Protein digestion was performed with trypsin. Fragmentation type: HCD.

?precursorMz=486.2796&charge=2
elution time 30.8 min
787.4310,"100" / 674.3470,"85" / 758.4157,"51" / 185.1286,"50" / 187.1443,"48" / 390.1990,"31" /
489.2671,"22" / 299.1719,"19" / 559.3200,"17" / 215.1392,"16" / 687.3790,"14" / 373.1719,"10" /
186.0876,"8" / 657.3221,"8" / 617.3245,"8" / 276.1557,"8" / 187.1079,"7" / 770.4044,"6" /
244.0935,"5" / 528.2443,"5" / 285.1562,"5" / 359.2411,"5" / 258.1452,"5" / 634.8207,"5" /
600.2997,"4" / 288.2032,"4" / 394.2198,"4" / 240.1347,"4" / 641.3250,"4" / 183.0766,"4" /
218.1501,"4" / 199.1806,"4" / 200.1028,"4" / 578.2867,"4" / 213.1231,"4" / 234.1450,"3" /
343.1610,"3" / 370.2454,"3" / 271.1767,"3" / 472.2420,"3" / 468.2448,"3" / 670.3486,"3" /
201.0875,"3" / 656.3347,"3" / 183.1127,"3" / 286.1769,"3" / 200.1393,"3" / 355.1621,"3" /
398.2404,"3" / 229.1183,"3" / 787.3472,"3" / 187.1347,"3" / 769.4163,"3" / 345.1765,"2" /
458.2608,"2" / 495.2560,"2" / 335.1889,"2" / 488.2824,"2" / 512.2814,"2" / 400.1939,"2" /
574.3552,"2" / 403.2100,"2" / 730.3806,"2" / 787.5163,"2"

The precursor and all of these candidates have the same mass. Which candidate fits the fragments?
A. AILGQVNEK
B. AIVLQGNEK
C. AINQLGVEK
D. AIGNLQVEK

It's A: AILGQVNEK. The b and y ions that match come to 8 for A, 5 for B, 5 for C and 4 for D.

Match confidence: very high, 99%
Identified fragments: 787.4310 y7 | 674.3470 y6 | 185.1286 b2 | 390.1990 y3 | 489.2671 y4 | 299.1719 internal LGQ | 373.1719 y3-NH3 | 186.0876 internal GQ | 657.3221 y6-NH3 | 617.3245 y5 | 276.1557 y2 | 770.4044 y7-NH3 | 244.0935 internal NE | 285.1562 internal GQV | 258.1452 y2-H2O | 600.2997 y5-NH3 | 394.2198 y7++ | 343.1610 internal VNE | 472.2420 y4-NH3 | 656.3347 y6-H2O | 398.2404 internal LGQV | 769.4163 y7-H2O
Further peaks fit a co-eluting peptide: TLAQAEALR (2+, m/z 486.78): 215.1392 b2 | 286.1769 b3 | 288.2032 y2 | 359.2411 y3 | 488.2824 y4 | 559.3200 y5 | 687.3790 y6 | 758.4157 y7